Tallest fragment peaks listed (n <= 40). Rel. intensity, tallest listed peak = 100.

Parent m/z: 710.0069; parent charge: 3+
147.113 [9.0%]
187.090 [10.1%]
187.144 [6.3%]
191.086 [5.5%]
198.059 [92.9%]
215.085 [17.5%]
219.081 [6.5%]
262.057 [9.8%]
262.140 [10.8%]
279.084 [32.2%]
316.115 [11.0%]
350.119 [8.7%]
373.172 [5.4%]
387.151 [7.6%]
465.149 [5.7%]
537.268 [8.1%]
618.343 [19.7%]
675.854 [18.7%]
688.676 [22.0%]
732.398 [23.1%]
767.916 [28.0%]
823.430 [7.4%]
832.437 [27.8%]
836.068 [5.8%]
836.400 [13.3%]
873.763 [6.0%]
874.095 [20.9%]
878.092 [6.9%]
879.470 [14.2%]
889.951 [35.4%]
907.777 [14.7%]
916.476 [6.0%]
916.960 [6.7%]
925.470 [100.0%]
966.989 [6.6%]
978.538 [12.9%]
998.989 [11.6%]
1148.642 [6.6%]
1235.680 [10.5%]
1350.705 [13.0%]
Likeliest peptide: MM[Oxidation]ADEALDSGLVSRVFQDK (prob. 95%)
Modified residues: oxidation on M2
Chemical formula: C89H146N24O32S2
Explained intensity: 73%
Bonds covered: 14 of 18
Measured neutral mass: 2126.999 Da
Order not shown by the fragments: G10-L11, S13-V15, F16-Q17
Assignments: 925.470 = y17++, 889.951 = y16++, 279.084 = b2, 767.916 = y14++, 832.437 = y15++, 732.398 = y13++, 688.676 = precursor-CH4SO+++, 618.343 = y11++, 675.854 = y12++, 215.085 = b2-CH4SO, 879.470 = y7, 1350.705 = y12, 978.538 = y8, 998.989 = y18++, 316.115 = int. ADE, 262.140 = y2, 1235.680 = y11, 187.090 = y3-NH3++, 147.113 = y1, 350.119 = b3, 537.268 = y4, 387.151 = int. ADEA, 823.430 = y15-H2O++, 916.960 = y17-NH3++, 1148.642 = y10, 966.989 = y18-CH4SO++, 219.081 = int. M[Oxidation]A, 465.149 = b4, 191.086 = int. M[Oxidation]A-CO, 373.172 = y3-NH3

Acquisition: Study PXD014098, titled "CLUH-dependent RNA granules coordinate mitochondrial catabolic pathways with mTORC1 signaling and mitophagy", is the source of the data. The analysed material came from Mus musculus. Experimental condition: material: primary hepatocytes; genotype: liver-specific Cluh knockout. The peptides come from proteins digested with trypsin. Fragmentation by HCD; spectra measured on Q Exactive.